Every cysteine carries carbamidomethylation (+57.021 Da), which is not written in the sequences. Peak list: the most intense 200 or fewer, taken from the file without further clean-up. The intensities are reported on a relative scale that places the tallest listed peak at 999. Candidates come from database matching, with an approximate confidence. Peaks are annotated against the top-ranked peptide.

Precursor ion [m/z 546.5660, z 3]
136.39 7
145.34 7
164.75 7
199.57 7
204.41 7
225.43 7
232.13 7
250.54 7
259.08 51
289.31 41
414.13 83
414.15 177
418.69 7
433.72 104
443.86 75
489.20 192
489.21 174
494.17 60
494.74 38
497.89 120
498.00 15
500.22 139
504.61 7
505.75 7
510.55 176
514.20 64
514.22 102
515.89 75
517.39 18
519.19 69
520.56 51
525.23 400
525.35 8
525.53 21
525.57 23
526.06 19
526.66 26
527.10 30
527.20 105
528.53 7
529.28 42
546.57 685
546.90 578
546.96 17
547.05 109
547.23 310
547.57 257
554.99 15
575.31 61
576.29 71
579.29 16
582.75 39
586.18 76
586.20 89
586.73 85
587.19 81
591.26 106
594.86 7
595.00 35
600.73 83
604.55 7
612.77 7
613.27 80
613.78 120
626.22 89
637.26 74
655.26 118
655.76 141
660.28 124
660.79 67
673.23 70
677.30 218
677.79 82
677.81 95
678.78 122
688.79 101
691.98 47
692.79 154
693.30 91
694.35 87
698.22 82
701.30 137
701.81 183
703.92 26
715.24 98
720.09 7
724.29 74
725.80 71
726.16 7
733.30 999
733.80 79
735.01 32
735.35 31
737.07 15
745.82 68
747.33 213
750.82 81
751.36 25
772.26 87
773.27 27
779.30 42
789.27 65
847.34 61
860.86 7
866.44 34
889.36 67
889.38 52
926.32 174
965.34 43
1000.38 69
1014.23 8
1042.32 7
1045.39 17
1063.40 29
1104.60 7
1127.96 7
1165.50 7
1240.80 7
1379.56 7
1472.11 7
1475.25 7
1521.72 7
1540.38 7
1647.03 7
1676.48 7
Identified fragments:
414.15 → b(3)
433.72 → y(8)++
525.23 → precursor-CH4SO+++
525.57 → precursor-CH4SO+++ iso1
546.57 → precursor+++
546.90 → precursor+++ iso1
547.23 → precursor+++ iso2
547.57 → precursor+++ iso3
575.31 → y(5)
586.20 → b(5)
600.73 → b(11)++
677.30 → y(13)++
677.81 → y(13)++ iso1
694.35 → internal-PGHHHK
715.24 → b(6)
724.29 → b(13)-H2O++
733.30 → b(13)++
733.80 → b(13)++ iso1
745.82 → y(14)++
772.26 → b(7)
773.27 → b(7) iso1
866.44 → y(8)
926.32 → b(9)
1045.39 → b(10)-H2O
1063.40 → b(10)
Suggested sequence: M[Oxidation]HEGDEGPGHHHKPG - 99%
PTMs: oxidation on M1; Calculated monoisotopic mass: 1636.6801 Da; Matched intensity: 47%; Backbone bonds with an ion: 10 of 14; Taxon: Homo sapiens; Neutral mass: 1636.676 Da; Termini: one end was not made by the enzyme

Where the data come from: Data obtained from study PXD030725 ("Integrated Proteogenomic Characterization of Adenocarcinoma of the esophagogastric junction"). The sample was obtained from Homo sapiens. Conditions of this sample: material: esophagogastric junction tissue. Digest: trypsin. Spectra were acquired on autoflex.